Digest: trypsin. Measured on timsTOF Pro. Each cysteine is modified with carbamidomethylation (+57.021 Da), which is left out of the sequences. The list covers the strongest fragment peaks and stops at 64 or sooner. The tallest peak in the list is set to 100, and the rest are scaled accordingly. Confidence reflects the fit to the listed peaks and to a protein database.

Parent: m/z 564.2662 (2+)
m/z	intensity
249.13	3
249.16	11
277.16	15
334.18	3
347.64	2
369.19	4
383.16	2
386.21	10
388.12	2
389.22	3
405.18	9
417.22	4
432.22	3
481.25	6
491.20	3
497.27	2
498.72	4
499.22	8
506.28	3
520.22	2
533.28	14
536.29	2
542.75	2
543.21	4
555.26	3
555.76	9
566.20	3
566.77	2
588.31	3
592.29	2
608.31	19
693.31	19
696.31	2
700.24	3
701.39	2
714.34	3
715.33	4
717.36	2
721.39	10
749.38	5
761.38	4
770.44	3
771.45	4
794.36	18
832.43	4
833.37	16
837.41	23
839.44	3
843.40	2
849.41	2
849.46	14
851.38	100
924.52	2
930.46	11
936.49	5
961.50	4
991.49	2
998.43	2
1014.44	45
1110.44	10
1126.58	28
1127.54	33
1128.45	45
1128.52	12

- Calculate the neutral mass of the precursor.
  The value is 1126.518 Da, the product of (m/z − 1.00728) and 2.

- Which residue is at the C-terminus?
  Arginine, R.

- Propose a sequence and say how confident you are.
    IYGTCFPNR: 99%

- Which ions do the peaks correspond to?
  249.16,a2
277.16,b2
334.18,b3
369.19,y3-NH3
386.21,y3
417.22,b4-H2O
498.72,y8-H2O++
499.22,y8-NH3++
533.28,y4
555.26,p-H2O++
555.76,p-NH3++
693.31,y5
794.36,y6
833.37,y7-H2O
851.38,y7
1014.44,y8

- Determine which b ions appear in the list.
  b2 and b3.

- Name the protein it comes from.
  Threonine--tRNA ligase (thrS, B2UMJ4), residues 178 to 186.